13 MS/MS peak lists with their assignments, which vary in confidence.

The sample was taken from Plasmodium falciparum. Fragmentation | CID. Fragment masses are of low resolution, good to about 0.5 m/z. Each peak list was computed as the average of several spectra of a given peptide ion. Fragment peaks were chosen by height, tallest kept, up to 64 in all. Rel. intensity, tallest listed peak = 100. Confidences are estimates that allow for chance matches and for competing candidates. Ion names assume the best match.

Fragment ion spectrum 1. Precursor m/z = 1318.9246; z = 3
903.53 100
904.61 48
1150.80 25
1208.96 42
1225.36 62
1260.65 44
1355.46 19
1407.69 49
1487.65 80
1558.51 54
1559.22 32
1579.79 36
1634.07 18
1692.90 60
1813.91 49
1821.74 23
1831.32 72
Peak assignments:
  903.53 y8
  1407.69 b12
  1355.46 y25-H3PO4++
  1821.74 y33-H3PO4++
  1487.65 b13-NH3
  904.61 y8 13C
Top hit: SKSTENIKEMMQPHNEANNIS[Phospho]GNNTSDSNNITLNK
Conf.: unlikely
Other contenders: SKSTENIKEMMQPHNEANNISGNNTS[Phospho]DSNNITLNK (unlikely); SKSTENIKEMMQPHNEANNISGNNT[Phospho]SDSNNITLNK (unlikely); SKSTENIKEMMQPHNEANNISGNNTSDS[Phospho]NNITLNK (unlikely)
Same sequence; the site is what is uncertain.

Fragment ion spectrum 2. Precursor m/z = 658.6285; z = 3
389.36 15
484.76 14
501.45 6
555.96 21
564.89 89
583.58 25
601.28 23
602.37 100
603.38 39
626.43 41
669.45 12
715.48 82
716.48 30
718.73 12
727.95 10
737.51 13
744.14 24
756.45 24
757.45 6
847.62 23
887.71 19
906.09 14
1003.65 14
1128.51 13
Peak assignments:
  389.36 y3 +QNK
  602.37 y5 +NV
  715.48 y6 +L
  756.45 b6
  1128.51 b9 +DEQ
  564.89 b9++
  744.14 b12++ +MLN
  555.96 b9-H2O++
  626.43 prec-H3PO4+++
  603.38 y5 13C
  716.48 y6 13C
  757.45 b6 13C
Top hit: MS[Phospho]TKEVDEQMLNVQNK
Conf.: possible
Other contenders: MST[Phospho]KEVDEQMLNVQNK (unlikely)
Same sequence; the site is what is uncertain.

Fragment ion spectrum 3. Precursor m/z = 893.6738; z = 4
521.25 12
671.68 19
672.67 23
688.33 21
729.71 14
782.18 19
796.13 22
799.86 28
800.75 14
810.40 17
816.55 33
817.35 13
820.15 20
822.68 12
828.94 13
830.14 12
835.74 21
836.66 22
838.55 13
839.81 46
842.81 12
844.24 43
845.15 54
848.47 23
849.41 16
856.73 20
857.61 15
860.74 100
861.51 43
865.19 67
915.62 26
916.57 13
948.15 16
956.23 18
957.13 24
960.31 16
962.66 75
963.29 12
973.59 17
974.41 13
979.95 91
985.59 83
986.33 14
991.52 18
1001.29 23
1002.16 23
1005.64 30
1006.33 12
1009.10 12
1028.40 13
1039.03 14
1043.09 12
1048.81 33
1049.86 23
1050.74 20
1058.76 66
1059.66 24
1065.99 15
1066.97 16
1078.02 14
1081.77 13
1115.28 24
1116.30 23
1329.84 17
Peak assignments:
  688.33 y6
  816.55 y7 +K
  915.62 y8 +V
  1028.40 y9 +I
  844.24 y15++
  1001.29 y18++ +GEK
  1058.76 y19++ +N
  521.25 b4
  1329.84 b24-H3PO4++
  1005.64 b27-H3PO4+++
  1065.99 b19-H3PO4++ or y29-H3PO4+++
  916.57 y8 13C
Top hit: FMNKS[Phospho]KEGLNNINGEKNDDNNSIVKVEESPK
Conf.: confident

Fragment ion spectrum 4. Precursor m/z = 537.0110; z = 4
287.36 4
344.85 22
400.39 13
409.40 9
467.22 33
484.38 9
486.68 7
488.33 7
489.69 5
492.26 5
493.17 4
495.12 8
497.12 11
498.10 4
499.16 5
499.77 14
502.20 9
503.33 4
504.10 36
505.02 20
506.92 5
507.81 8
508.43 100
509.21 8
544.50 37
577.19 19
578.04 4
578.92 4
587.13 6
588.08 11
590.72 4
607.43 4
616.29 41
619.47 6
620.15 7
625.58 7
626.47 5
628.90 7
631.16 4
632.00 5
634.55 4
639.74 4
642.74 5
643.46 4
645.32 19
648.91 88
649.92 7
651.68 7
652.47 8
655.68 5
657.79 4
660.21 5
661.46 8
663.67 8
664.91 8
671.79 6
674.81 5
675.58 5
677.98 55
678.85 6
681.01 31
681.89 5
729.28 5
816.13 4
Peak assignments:
  344.85 y6++
  409.40 y7++ +E
  577.19 y14+++
  648.91 y16+++ +SK
  677.98 y17+++ +S
  664.91 b11++
  502.20 b9-H3PO4++
  467.22 y12+++ or y8++
  616.29 b11-H3PO4++ or y16-H3PO4+++
Top hit: NSSKYS[Phospho]PQKLDEDKNAIK
Conf.: unlikely
Other contenders: NS[Phospho]SKYSPQKLDEDKNAIK (unlikely); NSSKY[Phospho]SPQKLDEDKNAIK (unlikely); NSS[Phospho]KYSPQKLDEDKNAIK (unlikely)
Same sequence; the site is what is uncertain.

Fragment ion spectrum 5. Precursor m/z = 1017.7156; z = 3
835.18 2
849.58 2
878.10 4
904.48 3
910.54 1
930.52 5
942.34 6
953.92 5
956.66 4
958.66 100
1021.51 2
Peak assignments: -
Top hit: LEEERS[Phospho]NT[Phospho]C[Carbamidomethyl]EETEQVEETS[Phospho]NNKR
Conf.: unlikely
Other contenders: LEEERS[Phospho]NTC[Carbamidomethyl]EETEQVEET[Phospho]S[Phospho]NNKR (unlikely); LEEERS[Phospho]NTC[Carbamidomethyl]EET[Phospho]EQVEETS[Phospho]NNKR (unlikely); LEEERS[Phospho]NT[Phospho]C[Carbamidomethyl]EETEQVEET[Phospho]SNNKR (unlikely)
Same sequence; the site is what is uncertain.

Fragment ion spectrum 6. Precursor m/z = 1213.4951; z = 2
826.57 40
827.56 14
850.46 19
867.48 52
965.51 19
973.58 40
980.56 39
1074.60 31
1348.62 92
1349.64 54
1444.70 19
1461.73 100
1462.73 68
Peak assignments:
  826.57 y6
  973.58 y7 +F
  1074.60 y8 +T
  1348.62 y10 +C[Carbamidomethyl]N
  1461.73 y11 +L
  965.51 b7
  1444.70 y11-NH3
  867.48 b7-H3PO4
  980.56 b8-H3PO4
  827.56 y6 13C
  1349.64 y10 13C
  1462.73 y11 13C
Top hit: YYT[Phospho]DDNILC[Carbamidomethyl]NTFNLTC[Carbamidomethyl]YR
Conf.: probable

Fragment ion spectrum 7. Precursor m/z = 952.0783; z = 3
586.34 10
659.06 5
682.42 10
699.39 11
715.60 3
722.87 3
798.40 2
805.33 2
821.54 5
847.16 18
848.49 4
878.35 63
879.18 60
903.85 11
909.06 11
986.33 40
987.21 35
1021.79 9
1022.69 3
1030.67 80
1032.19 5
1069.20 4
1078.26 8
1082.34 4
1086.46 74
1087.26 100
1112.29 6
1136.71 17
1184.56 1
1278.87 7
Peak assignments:
  659.06 y11++
  722.87 y12++ +Q
  878.35 y15++ +PVN
  986.33 y17++ +SE
  1086.46 y19++ +LS
  798.40 b15++
  586.34 b6-H3PO4
  699.39 b7-H3PO4
Top hit: SNTS[Phospho]DVLSSEPVNQGFYEQHASSYK
Conf.: unlikely
Other contenders: S[Phospho]NTSDVLSSEPVNQGFYEQHASSYK (unlikely); SNT[Phospho]SDVLSSEPVNQGFYEQHASSYK (unlikely); SNTSDVLS[Phospho]SEPVNQGFYEQHASSYK (unlikely)
Same sequence; the site is what is uncertain.

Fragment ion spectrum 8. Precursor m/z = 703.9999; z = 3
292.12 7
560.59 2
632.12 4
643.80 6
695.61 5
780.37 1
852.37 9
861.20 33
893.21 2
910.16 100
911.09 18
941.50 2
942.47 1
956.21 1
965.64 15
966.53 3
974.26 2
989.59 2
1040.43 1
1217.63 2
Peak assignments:
  941.50 y8
  1217.63 y10 +LY
  852.37 y15++
  910.16 y16++ +D
  292.12 b2 +YQ
  560.59 y10-H3PO4++
  861.20 y16-H3PO4++
  942.47 y8 13C
Top hit: YQDNSSVVLYNS[Phospho]GTNIKK
Conf.: possible
Other contenders: YQDNSSVVLYNSGT[Phospho]NIKK (unlikely)
Same sequence; the site is what is uncertain.

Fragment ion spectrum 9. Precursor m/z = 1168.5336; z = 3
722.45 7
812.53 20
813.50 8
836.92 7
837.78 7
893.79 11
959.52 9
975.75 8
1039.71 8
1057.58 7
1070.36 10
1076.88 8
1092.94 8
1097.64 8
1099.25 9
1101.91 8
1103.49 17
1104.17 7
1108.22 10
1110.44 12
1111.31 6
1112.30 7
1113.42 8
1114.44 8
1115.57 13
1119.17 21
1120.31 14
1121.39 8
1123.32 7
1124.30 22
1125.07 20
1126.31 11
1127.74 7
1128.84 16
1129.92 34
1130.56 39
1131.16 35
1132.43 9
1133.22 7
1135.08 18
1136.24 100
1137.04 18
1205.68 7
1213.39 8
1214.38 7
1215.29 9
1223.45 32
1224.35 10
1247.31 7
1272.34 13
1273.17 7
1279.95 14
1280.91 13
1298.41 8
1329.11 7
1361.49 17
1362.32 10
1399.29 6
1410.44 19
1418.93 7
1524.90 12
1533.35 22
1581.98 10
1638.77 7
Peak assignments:
  812.53 y7
  959.52 y8 +F
  722.45 y12++
  836.92 y14++ +ND
  893.79 y15++ +I
  1039.71 y17++ +EY
  1272.34 y21++
  1410.44 y23++ +YI
  1524.90 y25++ +ND
  1581.98 y26++ +N
  1130.56 y28+++ +NL
  1298.41 b11
  1279.95 y22-H3PO4++
  1361.49 y23-H3PO4++
  1418.93 y24-H3PO4++
  1057.58 b9-NH3
  1103.49 y18++ or a10
  1136.24 prec-H3PO4+++
  813.50 y7 13C
Top hit: NNLNNDYILGS[Phospho]QEYINDLKNEFPTHTNSR
Conf.: confident

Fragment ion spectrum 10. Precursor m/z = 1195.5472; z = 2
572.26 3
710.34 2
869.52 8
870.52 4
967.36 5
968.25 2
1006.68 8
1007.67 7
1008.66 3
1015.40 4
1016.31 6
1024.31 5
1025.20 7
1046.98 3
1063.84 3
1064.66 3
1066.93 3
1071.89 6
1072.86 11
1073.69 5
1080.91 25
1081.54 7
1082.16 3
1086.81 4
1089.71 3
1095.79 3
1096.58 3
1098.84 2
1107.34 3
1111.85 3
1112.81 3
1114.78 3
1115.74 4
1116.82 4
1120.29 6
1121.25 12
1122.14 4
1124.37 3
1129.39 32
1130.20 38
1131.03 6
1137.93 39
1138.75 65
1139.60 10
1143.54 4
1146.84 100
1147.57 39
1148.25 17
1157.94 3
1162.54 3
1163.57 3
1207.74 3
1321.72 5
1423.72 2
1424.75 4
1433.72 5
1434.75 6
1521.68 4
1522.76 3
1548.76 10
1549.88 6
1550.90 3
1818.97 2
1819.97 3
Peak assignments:
  1521.68 y13
  1818.97 y16 +PTV
  1095.79 y19++ +KEN
  572.26 b5
  869.52 b8 +PTV
  1006.68 b9 +H
  1433.72 b13
  1548.76 b14 +D
  1072.86 b19++
  1129.39 b20++ +L
  1423.72 y13-H3PO4
  1080.91 b20-H3PO4++
  1146.84 prec-H3PO4++
  870.52 b8 13C
  1434.75 b13 13C
  1549.88 b14 13C
Top hit: AEKENPTVHSLNIDSS[Phospho]VENLN
Conf.: possible
Other contenders: AEKENPTVHSLNIDS[Phospho]SVENLN (possible)
Same sequence; the site is what is uncertain.

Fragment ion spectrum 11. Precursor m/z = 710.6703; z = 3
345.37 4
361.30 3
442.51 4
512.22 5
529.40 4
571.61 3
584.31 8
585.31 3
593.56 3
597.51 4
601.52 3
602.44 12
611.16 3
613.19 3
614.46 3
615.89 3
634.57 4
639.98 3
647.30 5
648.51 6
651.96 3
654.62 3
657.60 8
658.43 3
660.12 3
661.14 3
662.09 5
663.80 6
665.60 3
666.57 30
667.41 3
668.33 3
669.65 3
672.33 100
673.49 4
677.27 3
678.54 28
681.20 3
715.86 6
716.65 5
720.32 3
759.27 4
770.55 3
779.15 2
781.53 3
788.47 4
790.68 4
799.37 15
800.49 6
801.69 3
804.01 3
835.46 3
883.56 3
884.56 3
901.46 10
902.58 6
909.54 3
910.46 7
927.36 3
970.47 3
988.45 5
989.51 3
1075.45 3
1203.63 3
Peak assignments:
  512.22 y4
  613.19 y5 +T
  799.37 y7 +VS
  927.36 y8 +Q
  788.47 b8
  901.46 b9 +L
  988.45 b10 +S
  1075.45 b11 +S
  1203.63 b12 +Q
  602.44 b12++
  666.57 b13++ +Q
  715.86 b14++ +V
  970.47 b10-H2O
  657.60 b13-H2O++
  800.49 y7 13C
  902.58 b9 13C
  989.51 b10 13C
Top hit: IPSTSNSTLSSQQVSTS[Phospho]PTK
Conf.: probable

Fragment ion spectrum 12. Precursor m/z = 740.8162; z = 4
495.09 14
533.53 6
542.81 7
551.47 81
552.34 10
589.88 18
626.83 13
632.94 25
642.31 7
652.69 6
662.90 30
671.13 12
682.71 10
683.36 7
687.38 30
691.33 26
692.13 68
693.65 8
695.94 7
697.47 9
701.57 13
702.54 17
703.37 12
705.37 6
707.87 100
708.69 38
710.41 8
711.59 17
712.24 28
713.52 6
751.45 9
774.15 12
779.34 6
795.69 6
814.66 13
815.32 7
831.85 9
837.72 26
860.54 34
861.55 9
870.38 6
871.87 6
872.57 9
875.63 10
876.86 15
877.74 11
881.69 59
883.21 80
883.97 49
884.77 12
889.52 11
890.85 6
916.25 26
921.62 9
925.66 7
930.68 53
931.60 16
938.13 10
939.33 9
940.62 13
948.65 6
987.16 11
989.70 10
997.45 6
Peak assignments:
  860.54 y7
  551.47 y9++ +IK
  774.15 y13++
  948.65 y16++ +EGY
  692.13 b6
  707.87 b12++
  930.68 b16++
  987.16 b17++ +I
  881.69 b16-H3PO4++
  938.13 b17-H3PO4++
  861.55 y7 13C
Top hit: SKHS[Phospho]GDEEDEGYDKSDIKEENNNIK
Conf.: possible
Other contenders: S[Phospho]KHSGDEEDEGYDKSDIKEENNNIK (possible); SKHSGDEEDEGY[Phospho]DKSDIKEENNNIK (unlikely)
Same sequence; the site is what is uncertain.

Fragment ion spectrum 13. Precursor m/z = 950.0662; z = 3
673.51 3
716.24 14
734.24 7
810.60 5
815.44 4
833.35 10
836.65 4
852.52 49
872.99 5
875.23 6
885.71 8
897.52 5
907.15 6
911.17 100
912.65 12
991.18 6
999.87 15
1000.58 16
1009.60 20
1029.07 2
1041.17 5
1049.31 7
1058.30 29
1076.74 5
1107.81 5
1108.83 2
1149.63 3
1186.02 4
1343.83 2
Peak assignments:
  810.60 y7
  1058.30 y19++
  734.24 b7
  833.35 b8 +V
  1149.63 y10-NH3
  716.24 b7-H2O
  815.44 b8-H2O
  907.15 b18-H3PO4++
Top hit: [Acetyl]-MGDDDSAVNNNGSS[Phospho]PVNNQGEHIQVK
Conf.: possible
Other contenders: [Acetyl]-MGDDDSAVNNNGS[Phospho]SPVNNQGEHIQVK (unlikely)
Same sequence; the site is what is uncertain.